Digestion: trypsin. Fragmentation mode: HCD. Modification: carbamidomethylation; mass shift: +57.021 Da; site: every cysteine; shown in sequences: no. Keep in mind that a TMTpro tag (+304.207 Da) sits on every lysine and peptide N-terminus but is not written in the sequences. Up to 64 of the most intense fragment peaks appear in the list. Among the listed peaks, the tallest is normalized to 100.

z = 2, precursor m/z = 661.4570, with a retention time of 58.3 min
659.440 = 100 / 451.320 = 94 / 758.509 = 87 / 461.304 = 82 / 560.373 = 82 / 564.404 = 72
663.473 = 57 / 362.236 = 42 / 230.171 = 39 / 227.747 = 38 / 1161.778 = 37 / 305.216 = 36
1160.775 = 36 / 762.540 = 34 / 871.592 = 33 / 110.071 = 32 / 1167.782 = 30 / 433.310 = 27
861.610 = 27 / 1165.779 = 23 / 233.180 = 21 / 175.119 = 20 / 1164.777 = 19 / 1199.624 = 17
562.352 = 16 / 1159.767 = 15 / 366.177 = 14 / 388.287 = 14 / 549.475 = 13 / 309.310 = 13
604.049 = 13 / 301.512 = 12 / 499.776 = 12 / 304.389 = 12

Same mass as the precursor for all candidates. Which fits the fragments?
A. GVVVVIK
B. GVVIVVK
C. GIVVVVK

Candidate A: GVVVVIK. b and y ion matches: 11 for A, 7 for B and 3 for C.

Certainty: near certain, 99%
Fragment assignments: tag ion = 305.216, b1 = 362.236, a2 = 433.310, y1 = 451.320, b2 = 461.304, b3 = 560.373, y2 = 564.404, b4 = 659.440, y3 = 663.473, b5 = 758.509, y4 = 762.540, y5 = 861.610, b6 = 871.592